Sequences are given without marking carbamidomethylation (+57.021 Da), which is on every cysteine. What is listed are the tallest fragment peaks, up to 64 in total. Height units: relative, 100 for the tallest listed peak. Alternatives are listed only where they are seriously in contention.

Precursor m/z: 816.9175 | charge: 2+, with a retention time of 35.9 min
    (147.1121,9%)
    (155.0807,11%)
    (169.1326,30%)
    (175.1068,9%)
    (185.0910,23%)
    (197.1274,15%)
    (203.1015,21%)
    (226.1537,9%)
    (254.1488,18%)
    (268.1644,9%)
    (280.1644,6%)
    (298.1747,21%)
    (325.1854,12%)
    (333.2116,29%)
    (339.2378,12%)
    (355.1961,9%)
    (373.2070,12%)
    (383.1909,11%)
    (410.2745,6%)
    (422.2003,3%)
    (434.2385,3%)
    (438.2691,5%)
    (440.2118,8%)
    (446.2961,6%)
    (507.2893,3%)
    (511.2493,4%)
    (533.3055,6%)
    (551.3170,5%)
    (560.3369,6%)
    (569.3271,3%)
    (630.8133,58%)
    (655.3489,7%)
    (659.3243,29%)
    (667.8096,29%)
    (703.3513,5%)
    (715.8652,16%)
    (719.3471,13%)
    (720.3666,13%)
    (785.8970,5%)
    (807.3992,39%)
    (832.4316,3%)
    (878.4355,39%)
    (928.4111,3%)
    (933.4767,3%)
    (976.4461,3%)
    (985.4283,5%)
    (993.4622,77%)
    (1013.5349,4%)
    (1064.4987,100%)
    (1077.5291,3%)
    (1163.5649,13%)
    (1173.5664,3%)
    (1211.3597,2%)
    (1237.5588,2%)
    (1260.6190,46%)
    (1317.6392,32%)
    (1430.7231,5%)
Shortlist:
1) TTLGPVADASCNISVK: 0.99
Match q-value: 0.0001 | Measured neutral mass: 1631.820 Da | Residues whose order the peaks leave open: S14-V15
Matched peaks:
    (147.1121,9%) [y1]
    (155.0807,11%) [int. GP]
    (169.1326,30%) [int. PV-CO]
    (175.1068,9%) [a2]
    (185.0910,23%) [b2-H2O]
    (197.1274,15%) [int. PV]
    (203.1015,21%) [b2]
    (226.1537,9%) [none]
    (254.1488,18%) [int. GPV]
    (268.1644,9%) [int. LGP]
    (280.1644,6%) [none]
    (298.1747,21%) [b3-H2O]
    (325.1854,12%) [int. GPVA]
    (333.2116,29%) [y3]
    (339.2378,12%) [none]
    (355.1961,9%) [b4-H2O]
    (373.2070,12%) [b4]
    (383.1909,11%) [int. PVAD]
    (410.2745,6%) [none]
    (422.2003,3%) [none]
    (434.2385,3%) [none]
    (438.2691,5%) [none]
    (440.2118,8%) [none]
    (446.2961,6%) [y4]
    (507.2893,3%) [none]
    (511.2493,4%) [none]
    (533.3055,6%) [none]
    (551.3170,5%) [b6-H2O]
    (560.3369,6%) [y5]
    (569.3271,3%) [b6]
    (630.8133,58%) [y12++]
    (655.3489,7%) [none]
    (659.3243,29%) [y13++]
    (667.8096,29%) [none]
    (703.3513,5%) [none]
    (715.8652,16%) [y14++]
    (719.3471,13%) [none]
    (720.3666,13%) [y6]
    (785.8970,5%) [none]
    (807.3992,39%) [y7]
    (832.4316,3%) [none]
    (878.4355,39%) [y8]
    (928.4111,3%) [none]
    (933.4767,3%) [none]
    (976.4461,3%) [none]
    (985.4283,5%) [none]
    (993.4622,77%) [y9]
    (1013.5349,4%) [none]
    (1064.4987,100%) [y10]
    (1077.5291,3%) [none]
    (1163.5649,13%) [y11]
    (1173.5664,3%) [none]
    (1211.3597,2%) [none]
    (1237.5588,2%) [none]
    (1260.6190,46%) [y12]
    (1317.6392,32%) [y13]
    (1430.7231,5%) [y14]

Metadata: Biological source: Mycolicibacterium smegmatis. Conditions of this sample: material: cells; genotype: ApeB-FLAG; treatment: anhydrotetracycline induction; dose: 10 ng/mL anhydrotetracycline; time: stationary phase (24 h); medium: Middlebrook 7H9 with 0.2% glycerol and 0.05% Tween 80; extract: anti-FLAG immunoprecipitation eluate. Proteolysis: trypsin. Mass spectrometer Orbitrap Fusion Lumos, fragmentation HCD.